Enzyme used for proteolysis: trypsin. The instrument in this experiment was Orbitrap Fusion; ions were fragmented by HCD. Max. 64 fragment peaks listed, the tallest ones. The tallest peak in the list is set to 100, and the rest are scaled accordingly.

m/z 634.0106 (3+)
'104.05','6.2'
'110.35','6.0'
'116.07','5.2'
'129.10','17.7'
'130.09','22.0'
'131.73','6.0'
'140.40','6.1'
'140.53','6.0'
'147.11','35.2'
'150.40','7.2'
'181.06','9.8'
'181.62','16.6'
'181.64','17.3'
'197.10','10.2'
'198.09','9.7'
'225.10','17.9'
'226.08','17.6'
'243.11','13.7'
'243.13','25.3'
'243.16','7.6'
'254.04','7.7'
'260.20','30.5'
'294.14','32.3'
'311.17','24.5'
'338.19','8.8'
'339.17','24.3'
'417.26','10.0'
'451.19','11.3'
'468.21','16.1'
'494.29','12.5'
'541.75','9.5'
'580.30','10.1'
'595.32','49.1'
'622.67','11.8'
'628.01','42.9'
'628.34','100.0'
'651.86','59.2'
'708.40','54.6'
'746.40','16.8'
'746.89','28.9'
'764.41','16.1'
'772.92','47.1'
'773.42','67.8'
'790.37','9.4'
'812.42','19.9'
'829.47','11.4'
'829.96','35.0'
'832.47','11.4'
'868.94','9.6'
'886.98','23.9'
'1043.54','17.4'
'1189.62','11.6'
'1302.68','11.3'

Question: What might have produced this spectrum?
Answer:
1) QNIELISDRPLETMLK (confidence 0.99)

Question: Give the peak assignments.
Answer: 104.05 is imm. M, 129.10 is y1-H2O, 130.09 is y1-NH3, 147.11 is y1, 225.10 is b2-H2O, 226.08 is b2-NH3, 243.11 is b2, 243.13 is internal IE, 260.20 is y2, 311.17 is y5²⁺, 338.19 is b3-H2O, 339.17 is b3-NH3, 468.21 is b4-NH3, 494.29 is y8²⁺, 580.30 is b5-H2O, 595.32 is y10²⁺, 628.01 is precursor-H2O³⁺, 628.34 is precursor-NH3³⁺, 651.86 is y11²⁺, 708.40 is y12²⁺, 746.40 is b13-H2O²⁺, 746.89 is b13-NH3²⁺, 764.41 is y13-NH3²⁺, 772.92 is y13²⁺, 773.42 is y13²⁺ M+1, 812.42 is b14-NH3²⁺, 829.47 is y14²⁺, 868.94 is b15-NH3²⁺, 1189.62 is y10